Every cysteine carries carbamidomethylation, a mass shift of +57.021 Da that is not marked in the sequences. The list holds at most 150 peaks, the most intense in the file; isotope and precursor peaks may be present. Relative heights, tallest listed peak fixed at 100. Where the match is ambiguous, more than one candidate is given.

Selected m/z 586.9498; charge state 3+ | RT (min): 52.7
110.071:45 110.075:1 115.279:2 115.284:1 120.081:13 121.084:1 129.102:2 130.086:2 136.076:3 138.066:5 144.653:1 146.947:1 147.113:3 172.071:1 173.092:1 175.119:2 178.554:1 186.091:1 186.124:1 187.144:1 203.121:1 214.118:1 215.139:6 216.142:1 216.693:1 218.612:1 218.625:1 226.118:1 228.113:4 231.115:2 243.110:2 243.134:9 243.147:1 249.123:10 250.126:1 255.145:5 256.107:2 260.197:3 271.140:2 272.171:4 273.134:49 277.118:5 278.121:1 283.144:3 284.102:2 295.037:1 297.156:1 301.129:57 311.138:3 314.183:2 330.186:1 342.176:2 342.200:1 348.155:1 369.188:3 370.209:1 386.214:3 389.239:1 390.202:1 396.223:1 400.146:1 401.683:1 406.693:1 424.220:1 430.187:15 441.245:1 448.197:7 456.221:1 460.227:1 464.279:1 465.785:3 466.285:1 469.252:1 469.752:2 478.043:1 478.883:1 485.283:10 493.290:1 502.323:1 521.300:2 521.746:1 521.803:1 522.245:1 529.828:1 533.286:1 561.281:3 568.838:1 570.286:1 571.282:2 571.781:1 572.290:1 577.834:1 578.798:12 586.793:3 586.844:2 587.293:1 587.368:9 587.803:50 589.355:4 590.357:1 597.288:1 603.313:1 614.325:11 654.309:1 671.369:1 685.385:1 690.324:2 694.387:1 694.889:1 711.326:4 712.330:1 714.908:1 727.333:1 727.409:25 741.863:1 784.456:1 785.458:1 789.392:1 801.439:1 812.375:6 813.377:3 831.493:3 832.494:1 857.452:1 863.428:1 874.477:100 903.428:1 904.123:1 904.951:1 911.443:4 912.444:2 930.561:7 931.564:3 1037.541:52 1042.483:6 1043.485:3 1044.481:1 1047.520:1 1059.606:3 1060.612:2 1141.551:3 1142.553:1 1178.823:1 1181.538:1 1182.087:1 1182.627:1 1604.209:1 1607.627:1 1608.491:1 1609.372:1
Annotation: 175.119 is y1 +R, 460.227 is y4 +NNG, 597.288 is y5 +H, 654.309 is y6 +G, 711.326 is y7 +G, 812.375 is y8 +T, 406.693 is y8^2, 911.443 is y9 +V, 456.221 is y9^2, 1042.483 is y10 +M, 521.746 is y10^2, 1141.551 is y11 +V, 571.282 is y11^2, 741.863 is y15^2, 277.118 is b2 +FE, 348.155 is b3 +A, 249.123 is a2, 110.071 is immonium H, 120.081 is immonium F, 121.084 is immonium F 13C, 250.126 is a2 13C, 278.121 is b2 13C, 522.245 is y10^2 13C, 571.781 is y11^2 13C, 712.330 is y7 13C, 813.377 is y8 13C, 912.444 is y9 13C, 1043.485 is y10 13C, 1044.481 is y10 13C2, 1142.553 is y11 13C
Assignment: FEAGNVVMVTGGHNNGR 90%
Modifications: none
Elemental formula: C73H115N25O24S
Theoretical neutral mass: 1757.8268 Da
Backbone bonds with an ion: 11 of 16
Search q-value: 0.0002
Likely interfering peptide: HYFIEVNPR (2+, m/z 587.80): 272.171 is y2, 301.129 is b2, 386.214 is y3, 448.197 is b3, 485.283 is y4, 561.281 is b4, 614.325 is y5, 690.324 is b5, 727.409 is y6, 789.392 is b6, 874.477 is y7, 1037.541 is y8

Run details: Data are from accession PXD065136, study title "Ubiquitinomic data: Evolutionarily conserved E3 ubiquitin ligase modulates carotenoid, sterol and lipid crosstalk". organism=Phaffia rhodozyma. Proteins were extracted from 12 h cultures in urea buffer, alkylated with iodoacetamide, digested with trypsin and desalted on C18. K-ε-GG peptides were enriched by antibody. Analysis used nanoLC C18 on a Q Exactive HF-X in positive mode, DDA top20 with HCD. Conditions of this sample: strain: CBS 6938; genotype: wild type; material: cells; time: 12 h culture; extract: K-ε-GG ubiquitin remnant peptide enrichment. enzyme=trypsin. Precursors were fragmented using HCD; instrument: Q Exactive HF-X.